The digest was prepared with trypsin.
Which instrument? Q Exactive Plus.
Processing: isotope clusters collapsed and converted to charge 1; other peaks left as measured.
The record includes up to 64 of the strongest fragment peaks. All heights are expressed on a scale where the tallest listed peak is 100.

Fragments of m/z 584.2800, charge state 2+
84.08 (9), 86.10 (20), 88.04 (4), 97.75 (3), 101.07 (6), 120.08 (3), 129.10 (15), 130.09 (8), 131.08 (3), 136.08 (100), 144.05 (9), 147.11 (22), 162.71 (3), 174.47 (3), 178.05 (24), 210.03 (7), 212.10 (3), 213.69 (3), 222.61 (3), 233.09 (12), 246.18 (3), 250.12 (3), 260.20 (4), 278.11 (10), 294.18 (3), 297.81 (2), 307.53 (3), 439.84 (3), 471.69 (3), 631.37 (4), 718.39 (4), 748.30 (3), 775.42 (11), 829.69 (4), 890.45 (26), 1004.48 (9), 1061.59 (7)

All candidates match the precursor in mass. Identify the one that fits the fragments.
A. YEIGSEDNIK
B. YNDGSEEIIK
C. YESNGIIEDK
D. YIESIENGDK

B: YNDGSEEIIK. Number of matched b and y ions: 3 for A, 8 for B, 2 for C and 2 for D.

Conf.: very strong, 99%
Peak identities: 136.08 = immonium Y | 890.45 = y(8) | 147.11 = y(1) | 86.10 = immonium L/I | 129.10 = y(1)-18 | 775.42 = y(7) | 278.11 = b(2) | 1004.48 = y(9) | 84.08 = immonium K-17 | 130.09 = y(1)-17 | 718.39 = y(6) | 88.04 = immonium D | 631.37 = y(5) | 260.20 = y(2) | 250.12 = a(2)